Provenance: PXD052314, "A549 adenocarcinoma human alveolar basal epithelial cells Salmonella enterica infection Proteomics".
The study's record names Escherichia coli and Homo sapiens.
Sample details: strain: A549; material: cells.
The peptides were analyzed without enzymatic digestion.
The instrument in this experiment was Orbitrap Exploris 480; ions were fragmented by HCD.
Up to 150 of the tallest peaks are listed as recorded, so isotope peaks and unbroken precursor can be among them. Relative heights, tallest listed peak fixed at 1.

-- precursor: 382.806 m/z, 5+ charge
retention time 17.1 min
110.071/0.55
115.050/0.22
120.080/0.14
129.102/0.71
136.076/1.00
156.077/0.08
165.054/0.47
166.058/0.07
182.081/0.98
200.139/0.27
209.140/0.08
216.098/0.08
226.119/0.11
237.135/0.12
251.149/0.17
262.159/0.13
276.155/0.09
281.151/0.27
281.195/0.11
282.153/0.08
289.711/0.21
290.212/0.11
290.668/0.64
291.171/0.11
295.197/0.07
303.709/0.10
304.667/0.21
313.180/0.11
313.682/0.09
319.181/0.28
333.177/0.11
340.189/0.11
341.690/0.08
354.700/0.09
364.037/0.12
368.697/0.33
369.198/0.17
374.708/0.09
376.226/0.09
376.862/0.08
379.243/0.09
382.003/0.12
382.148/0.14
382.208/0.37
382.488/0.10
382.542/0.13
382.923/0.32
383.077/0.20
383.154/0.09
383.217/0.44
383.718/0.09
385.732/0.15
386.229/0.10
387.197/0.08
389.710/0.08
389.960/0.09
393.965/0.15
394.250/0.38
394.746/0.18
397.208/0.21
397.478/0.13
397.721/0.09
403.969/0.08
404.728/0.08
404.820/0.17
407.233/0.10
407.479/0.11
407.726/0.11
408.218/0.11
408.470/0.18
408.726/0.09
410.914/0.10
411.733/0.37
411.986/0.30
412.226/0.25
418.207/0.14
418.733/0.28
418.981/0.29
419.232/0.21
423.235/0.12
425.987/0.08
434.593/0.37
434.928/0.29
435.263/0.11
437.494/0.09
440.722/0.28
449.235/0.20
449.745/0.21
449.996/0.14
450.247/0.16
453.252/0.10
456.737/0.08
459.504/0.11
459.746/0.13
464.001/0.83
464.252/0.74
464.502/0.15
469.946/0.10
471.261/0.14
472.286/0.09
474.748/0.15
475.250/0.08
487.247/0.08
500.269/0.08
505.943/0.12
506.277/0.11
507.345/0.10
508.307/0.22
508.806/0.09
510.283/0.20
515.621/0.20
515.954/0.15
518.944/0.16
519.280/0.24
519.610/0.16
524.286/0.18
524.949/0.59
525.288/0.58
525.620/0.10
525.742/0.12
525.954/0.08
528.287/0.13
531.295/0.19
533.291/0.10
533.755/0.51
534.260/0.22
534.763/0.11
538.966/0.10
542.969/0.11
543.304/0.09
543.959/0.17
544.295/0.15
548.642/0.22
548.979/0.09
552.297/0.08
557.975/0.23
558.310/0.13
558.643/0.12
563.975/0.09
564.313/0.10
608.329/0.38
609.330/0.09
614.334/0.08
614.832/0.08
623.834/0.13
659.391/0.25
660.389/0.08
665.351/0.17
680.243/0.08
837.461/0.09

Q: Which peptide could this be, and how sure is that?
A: GGGRISHQSQDKKIHVY (confidence 0.99)

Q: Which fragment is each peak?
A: 110.071 -> immonium H, 115.050 -> b2, 136.076 -> immonium Y, 156.077 -> b4-NH3++, 182.081 -> y1, 281.151 -> y2, 282.153 -> y2 M+1, 333.177 -> b7++, 379.243 -> internal KIH, 385.732 -> y6-NH3++, 394.250 -> y6++, 397.208 -> b8++, 418.207 -> y3, 440.722 -> b9++, 507.345 -> internal KKIH, 510.283 -> b6-H2O, 528.287 -> b6, 531.295 -> y4, 543.959 -> b15+++, 544.295 -> b15+++ M+1, 614.334 -> y10-H2O++, 614.832 -> y10-H2O++ M+1, 659.391 -> y5, 660.389 -> y5 M+1, 665.351 -> b7

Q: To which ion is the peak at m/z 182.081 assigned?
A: The signal at m/z 182.081 is annotated y1: the last residue (Y), charge 1+.

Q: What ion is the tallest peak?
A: m/z 136.076 represents immonium Y, namely the immonium ion of tyrosine.

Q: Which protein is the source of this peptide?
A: 14 kDa phosphohistidine phosphatase (PHPT1, Q9NRX4, Homo sapiens), residues 75 to 91.

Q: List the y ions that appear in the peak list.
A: y1, y2, y3, y4, y5 and y6.